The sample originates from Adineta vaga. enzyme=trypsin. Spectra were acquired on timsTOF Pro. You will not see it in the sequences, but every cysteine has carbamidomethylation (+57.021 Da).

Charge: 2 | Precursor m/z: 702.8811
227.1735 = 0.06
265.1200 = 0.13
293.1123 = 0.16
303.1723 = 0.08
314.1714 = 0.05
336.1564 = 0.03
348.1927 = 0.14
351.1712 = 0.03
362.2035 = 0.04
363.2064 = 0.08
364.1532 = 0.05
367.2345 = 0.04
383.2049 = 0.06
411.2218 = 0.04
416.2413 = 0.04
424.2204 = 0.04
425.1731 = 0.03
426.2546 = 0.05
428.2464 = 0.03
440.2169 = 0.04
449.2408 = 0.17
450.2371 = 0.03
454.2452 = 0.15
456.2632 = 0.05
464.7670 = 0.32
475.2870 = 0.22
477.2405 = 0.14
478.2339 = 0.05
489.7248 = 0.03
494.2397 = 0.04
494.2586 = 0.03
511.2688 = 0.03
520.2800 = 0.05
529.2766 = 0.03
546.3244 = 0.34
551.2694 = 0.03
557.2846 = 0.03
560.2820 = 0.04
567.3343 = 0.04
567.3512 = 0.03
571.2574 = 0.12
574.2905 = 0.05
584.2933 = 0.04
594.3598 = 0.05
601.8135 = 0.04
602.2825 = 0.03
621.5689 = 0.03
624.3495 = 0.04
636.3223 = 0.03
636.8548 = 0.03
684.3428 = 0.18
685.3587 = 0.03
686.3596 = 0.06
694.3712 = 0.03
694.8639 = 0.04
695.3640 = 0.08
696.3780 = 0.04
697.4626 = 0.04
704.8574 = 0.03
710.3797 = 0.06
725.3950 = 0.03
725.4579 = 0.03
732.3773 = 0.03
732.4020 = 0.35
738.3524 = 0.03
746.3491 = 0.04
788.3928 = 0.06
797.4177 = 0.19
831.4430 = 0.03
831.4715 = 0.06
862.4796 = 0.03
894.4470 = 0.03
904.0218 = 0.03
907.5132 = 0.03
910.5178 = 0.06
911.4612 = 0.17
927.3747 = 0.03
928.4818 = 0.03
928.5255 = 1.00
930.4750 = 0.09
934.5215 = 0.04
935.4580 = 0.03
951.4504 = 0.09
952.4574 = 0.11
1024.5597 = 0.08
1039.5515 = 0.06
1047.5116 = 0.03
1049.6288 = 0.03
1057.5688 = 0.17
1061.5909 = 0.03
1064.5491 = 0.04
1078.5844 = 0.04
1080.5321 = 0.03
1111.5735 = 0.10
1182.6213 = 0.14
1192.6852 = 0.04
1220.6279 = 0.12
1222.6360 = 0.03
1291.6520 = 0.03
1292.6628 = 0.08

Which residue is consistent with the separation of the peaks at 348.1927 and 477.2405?
That is a gap of 129.0478, so it matches glutamate (E) (residue mass 129.0426).

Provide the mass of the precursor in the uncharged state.
1403.748 Da, calculated as (m/z − 1.00728) × 2.

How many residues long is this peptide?
Length: 13 residues.

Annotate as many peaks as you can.
265.1200 internal-YE-CO | 293.1123 internal-YE | 348.1927 b3 | 362.2035 y4 | 364.1532 internal-AYE | 383.2049 internal-PVW | 416.2413 y8++ | 449.2408 a4 | 454.2452 internal-PVWA | 464.7670 y9++ | 475.2870 y5 | 477.2405 b4 | 520.2800 y10-H2O++ | 546.3244 y6 | 574.2905 b5 | 601.8135 y11-H2O++ | 624.3495 internal-PVWAIG | 694.3712 prec-NH3++ | 732.4020 y7 | 831.4715 y8 | 910.5178 y9-H2O | 928.5255 y9 | 930.4750 b8 | 1039.5515 y10-H2O | 1057.5688 y10 | 1220.6279 y11 | 1291.6520 y12

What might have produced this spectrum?
1. IAYEPVWAIGTGK (near certain)